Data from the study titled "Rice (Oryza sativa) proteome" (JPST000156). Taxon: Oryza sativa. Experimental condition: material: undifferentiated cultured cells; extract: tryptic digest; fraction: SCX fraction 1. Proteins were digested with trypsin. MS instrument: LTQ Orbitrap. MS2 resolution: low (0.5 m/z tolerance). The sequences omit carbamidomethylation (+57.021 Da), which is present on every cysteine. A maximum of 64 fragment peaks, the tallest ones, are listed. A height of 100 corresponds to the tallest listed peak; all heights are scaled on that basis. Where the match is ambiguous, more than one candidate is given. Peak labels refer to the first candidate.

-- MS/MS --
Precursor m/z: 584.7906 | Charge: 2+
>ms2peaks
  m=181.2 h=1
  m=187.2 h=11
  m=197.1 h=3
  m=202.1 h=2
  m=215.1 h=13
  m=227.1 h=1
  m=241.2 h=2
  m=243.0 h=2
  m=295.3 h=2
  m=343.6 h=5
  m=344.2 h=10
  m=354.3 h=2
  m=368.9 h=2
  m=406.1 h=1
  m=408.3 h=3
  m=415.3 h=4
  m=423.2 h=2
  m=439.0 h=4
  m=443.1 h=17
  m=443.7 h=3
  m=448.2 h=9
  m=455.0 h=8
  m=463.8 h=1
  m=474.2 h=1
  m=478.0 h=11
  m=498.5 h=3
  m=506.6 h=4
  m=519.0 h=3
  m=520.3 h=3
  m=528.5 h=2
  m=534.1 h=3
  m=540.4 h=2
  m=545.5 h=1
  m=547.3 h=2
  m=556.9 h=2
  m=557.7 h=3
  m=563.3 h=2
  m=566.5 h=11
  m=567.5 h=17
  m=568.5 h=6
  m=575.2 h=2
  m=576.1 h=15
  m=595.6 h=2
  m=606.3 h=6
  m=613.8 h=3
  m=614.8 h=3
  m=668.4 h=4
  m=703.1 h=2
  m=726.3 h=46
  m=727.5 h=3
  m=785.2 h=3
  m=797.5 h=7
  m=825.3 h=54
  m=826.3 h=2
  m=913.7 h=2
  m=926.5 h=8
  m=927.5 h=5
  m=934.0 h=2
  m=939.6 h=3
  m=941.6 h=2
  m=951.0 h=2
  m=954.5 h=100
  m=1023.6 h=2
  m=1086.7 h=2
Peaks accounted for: 448.2: y4, 563.3: y5 +D, 726.3: y6 +Y, 825.3: y7 +V, 954.5: y8 +E, 478.0: y8++, 215.1: b2 +TL, 344.2: b3 +E, 443.1: b4 +V, 606.3: b5 +Y, 197.1: b2-H2O, 187.2: a2, 415.3: a4, 576.1: precursor-H2O++, 826.3: y7 M+1
Top hit: TLEVYDETAK
Match confidence: almost certain
Alternative assignments: none
Formula: C51H81N11O20 | Error: +0.6 ppm | Share of listed intensity explained: 65% | Backbone bonds with an ion: 5 of 9 | Precursor neutral mass: 1167.567 Da | Residues whose order the peaks leave open: T1-L2, E7-K10